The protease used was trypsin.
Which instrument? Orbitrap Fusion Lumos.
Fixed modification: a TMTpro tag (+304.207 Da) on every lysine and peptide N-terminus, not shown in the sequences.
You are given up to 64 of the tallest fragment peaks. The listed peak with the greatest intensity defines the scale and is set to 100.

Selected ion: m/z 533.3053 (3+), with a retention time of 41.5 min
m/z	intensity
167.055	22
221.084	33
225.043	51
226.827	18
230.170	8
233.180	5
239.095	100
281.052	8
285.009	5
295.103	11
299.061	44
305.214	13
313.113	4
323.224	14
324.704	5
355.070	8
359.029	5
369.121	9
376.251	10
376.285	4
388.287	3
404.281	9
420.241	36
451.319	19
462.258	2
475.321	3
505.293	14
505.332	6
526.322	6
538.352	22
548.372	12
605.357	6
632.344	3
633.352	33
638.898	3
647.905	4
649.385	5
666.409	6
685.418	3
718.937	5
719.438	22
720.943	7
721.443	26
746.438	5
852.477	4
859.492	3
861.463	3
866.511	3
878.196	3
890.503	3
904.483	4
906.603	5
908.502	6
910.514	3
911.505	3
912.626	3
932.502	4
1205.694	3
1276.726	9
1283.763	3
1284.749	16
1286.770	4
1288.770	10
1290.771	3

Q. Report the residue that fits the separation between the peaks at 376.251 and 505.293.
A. Measured gap 129.042 versus residue mass 129.043: a match to glutamate (E).

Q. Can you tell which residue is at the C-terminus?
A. That is lysine (K).

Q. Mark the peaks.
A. 633.352 = b3+ | 538.352 = y2+ | 719.438 = y4-H2O+ | 451.319 = y1+ | 505.293 = b2+ | 305.214 = whole tag | 376.251 = b1+ | 666.409 = y3+ | 605.357 = a3+ | 324.704 = y3-H2O++ | 649.385 = y3-NH3+ | 746.438 = b4+ | 852.477 = y5+ | 932.502 = b6+ | 861.463 = b5+

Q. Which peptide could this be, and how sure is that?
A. AEQIN(deam)AQSK
Estimated probability: 99%
Other contenders: n/a

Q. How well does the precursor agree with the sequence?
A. A theoretical m/z of 533.3062 puts the error at -1.7 ppm.